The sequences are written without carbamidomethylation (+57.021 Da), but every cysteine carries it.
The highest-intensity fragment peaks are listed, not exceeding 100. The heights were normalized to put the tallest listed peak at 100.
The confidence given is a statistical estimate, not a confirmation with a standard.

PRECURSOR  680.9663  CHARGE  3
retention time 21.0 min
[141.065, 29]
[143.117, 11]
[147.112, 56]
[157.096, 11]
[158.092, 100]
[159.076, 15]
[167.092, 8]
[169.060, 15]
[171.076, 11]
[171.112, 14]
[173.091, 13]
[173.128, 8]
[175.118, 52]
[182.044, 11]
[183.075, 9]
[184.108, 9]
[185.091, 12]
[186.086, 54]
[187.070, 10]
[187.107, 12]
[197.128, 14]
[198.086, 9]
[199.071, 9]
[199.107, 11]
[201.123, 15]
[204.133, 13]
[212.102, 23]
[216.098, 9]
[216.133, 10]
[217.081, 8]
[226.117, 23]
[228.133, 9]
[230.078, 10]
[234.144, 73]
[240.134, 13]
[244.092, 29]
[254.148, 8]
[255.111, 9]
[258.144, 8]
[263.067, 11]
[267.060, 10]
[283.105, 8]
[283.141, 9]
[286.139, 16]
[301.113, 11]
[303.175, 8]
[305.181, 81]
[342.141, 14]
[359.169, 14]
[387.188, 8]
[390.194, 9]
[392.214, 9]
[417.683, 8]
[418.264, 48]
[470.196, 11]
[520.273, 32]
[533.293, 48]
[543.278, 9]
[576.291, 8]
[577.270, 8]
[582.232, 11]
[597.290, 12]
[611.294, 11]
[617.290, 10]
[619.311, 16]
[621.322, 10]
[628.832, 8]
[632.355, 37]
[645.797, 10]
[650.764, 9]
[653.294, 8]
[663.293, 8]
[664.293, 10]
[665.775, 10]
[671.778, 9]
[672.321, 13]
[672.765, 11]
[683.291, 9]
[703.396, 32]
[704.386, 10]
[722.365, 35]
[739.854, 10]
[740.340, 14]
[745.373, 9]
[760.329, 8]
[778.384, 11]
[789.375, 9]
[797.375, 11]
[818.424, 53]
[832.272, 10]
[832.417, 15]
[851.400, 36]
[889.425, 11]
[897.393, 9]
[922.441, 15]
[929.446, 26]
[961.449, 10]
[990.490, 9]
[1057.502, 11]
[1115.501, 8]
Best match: NADM[Oxidation]DEKM[Oxidation]QQDAVDIASK
Posterior probability: 99%
Runners-up: none found
Monoisotopic mass: 2039.8776 Da | Bonds covered: 13 of 17 | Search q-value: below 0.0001 | Protein: Dynein light chain (PTTT1_LOCUS35766, A0A8J9SDP2) | Position in protein: 11-28 | Protein's organism: Phaeodactylum tricornutum | Precursor neutral mass: 2039.877 Da | Order not shown by the fragments: N1-A2, E6-K7, M8-Q10
Fragment annotation: internal AS-H2O at 141.065, internal AV-CO at 143.117, y1 at 147.112, a2 at 158.092, internal AS at 159.076, b2-NH3 at 169.060, internal AV at 171.112, b2 at 186.086, internal AD at 187.070, y4-NH3++ at 201.123, internal QD-CO at 216.098, y2-H2O at 216.133, y2 at 234.144, internal QD at 244.092, y5-H2O++ at 258.144, internal DM[Oxidation] at 263.067, b3-H2O at 283.105, internal DAV at 286.139, b3 at 301.113, y3 at 305.181, internal DIAS at 387.188, y4 at 418.264, y5 at 533.293, y11++ at 611.294, y6 at 632.355, y7 at 703.396, y13++ at 739.854, y14++ at 797.375, y8 at 818.424, y9-NH3 at 929.446, y10-NH3 at 1057.502

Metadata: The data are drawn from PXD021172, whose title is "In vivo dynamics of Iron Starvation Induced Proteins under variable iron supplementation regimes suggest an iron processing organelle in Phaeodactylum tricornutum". The sample was prepared from Phaeodactylum tricornutum. Conditions of this sample: material: cells. Enzyme: trypsin. The mass spectrometer was Q Exactive Plus.